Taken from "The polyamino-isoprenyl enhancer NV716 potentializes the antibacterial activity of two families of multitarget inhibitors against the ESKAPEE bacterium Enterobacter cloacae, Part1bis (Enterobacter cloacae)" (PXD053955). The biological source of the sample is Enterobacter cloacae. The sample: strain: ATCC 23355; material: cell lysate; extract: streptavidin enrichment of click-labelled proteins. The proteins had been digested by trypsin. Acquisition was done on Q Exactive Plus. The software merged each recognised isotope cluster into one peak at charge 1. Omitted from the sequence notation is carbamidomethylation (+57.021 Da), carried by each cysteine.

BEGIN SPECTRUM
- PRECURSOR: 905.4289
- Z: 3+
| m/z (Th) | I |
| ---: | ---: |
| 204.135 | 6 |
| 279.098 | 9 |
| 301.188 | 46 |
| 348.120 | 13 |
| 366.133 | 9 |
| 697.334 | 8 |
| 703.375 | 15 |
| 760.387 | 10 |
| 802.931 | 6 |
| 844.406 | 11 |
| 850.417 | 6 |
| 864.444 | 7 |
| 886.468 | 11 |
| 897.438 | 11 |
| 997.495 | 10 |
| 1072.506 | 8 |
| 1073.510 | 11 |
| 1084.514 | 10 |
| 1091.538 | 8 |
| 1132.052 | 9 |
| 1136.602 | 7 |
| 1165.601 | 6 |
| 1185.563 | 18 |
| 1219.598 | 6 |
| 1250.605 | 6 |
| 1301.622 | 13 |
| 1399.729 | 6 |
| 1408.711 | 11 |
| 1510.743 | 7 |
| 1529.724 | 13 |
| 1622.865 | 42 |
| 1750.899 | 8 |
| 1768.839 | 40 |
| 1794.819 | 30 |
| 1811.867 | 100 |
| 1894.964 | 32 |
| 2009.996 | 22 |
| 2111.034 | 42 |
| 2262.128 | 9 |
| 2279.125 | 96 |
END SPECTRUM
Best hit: ADRQPEFTQIDVETSFM[+15.9949]TAEQVR (prob. 90%)
Modified residues: oxidation on M17
Formula: C115H180N32O42S
Calculated mass: 2713.2654 Da
Error: -0.2 ppm
Matched intensity: 17%
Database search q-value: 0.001
Observed mass: 2713.265 Da
Assigned peaks:
- 1185.563: y10+
- 703.375: y6+
- 1529.724: b13+
- 1301.622: b11+
- 844.406: b7+
- 1073.510: b9+
- 997.495: y8+
- 1084.514: y9+
- 697.334: b6+
- 850.417: y7+
- 1250.605: y11-CH4SO+